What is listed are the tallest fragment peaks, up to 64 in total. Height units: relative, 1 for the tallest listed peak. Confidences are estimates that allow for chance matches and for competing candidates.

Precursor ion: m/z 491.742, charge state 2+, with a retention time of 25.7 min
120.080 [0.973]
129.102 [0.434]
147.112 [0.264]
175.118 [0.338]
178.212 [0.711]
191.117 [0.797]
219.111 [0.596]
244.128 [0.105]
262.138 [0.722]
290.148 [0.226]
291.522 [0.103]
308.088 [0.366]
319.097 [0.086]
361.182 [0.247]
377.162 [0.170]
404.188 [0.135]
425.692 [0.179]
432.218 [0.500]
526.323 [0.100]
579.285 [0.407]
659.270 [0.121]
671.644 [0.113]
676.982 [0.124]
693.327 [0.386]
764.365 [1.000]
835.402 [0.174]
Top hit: FAANFAGER - 99%
Modifications: none; Elemental formula: C44H63N13O13; Monoisotopic mass: 981.4668 Da; Matched intensity: 62%; Protein match: acyl-CoA oxidase (MSMEG_4474, A0R0Q9); Species: Mycolicibacterium smegmatis; Observed mass: 981.469 Da; Stretches of unproven order: G7-E8
Annotation: [(764.365, "y7"), (120.080, "F immonium"), (191.117, "a2"), (219.111, "b2"), (432.218, "y4"), (579.285, "y5"), (693.327, "y6"), (175.118, "y1"), (361.182, "y3"), (290.148, "b3"), (835.402, "y8"), (404.188, "b4")]

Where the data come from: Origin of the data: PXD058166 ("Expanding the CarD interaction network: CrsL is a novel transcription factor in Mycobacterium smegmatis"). Organism of origin: Mycolicibacterium smegmatis. The peptides result from digestion with trypsin. Instrument: Orbitrap Fusion Lumos, HCD.